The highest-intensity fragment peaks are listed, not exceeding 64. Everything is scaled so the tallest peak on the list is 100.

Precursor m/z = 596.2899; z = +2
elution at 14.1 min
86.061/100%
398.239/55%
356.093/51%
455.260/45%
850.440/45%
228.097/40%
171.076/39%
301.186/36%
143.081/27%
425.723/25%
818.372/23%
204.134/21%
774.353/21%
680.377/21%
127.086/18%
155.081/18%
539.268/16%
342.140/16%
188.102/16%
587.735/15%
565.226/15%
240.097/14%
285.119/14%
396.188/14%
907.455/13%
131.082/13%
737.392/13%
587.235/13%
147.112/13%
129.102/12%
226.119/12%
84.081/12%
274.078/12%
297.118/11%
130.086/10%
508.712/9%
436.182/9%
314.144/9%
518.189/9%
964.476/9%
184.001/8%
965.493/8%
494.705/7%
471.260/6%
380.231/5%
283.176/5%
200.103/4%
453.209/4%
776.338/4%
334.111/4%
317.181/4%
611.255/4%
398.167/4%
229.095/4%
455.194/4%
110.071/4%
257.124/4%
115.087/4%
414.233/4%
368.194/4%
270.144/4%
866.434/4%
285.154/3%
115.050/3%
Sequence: GGP(+15.99)GGP(+15.99)GPQGPPGK, probability 90%
Modified residues: oxidation on P3 and oxidation on P6
Intensity explained: 59%
Cleavages seen: 11 of 13
Source protein: Collagen alpha-1(III) chain (COL3A1, P02461)
Residues: 597-610
Protein's organism: Homo sapiens
Measured neutral mass: 1190.565 Da
Ion assignments: 147.112 -> y1, 204.134 -> y2, 301.186 -> y3, 398.239 -> y4, 455.260 -> y5, 680.377 -> y7, 737.392 -> y8, 850.440 -> y9, 425.723 -> y9²⁺, 907.455 -> y10, 964.476 -> y11, 539.268 -> y12²⁺, 115.050 -> b2, 228.097 -> b3, 285.119 -> b4, 342.140 -> b5, 129.102 -> y1-H2O, 130.086 -> y1-NH3, 283.176 -> y3-H2O, 380.231 -> y4-H2O, 776.338 -> b10-H2O, 200.103 -> a3, 257.124 -> a4, 314.144 -> a5, 127.086 -> int GP-CO, 143.081 -> int GP(+15.99)-CO, 155.081 -> int GP, 171.076 -> int GP(+15.99), 226.119 -> int PQ, 396.188 -> int P(+15.99)GPQ, 398.167 -> int P(+15.99)GGP(+15.99)G, 453.209 -> int P(+15.99)GPQG, 84.081 -> Imm-K-NH3

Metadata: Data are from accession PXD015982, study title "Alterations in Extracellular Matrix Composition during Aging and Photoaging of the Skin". Sample source (organism): Homo sapiens. The study examines how intrinsic aging and photoaging change the proteomic composition of the human dermal extracellular matrix. Skin from six donors in two groups (likely young and aged) was sampled at the hip, the inner arm (sun-protected) and the forearm (sun-exposed). Each sample was split into sequential cellular, soluble ECM and insoluble ECM fractions, which were analysed separately. The sample: material: skin, hip. Enzymatic digestion was performed using trypsin. The spectra were recorded on LTQ Orbitrap Velos.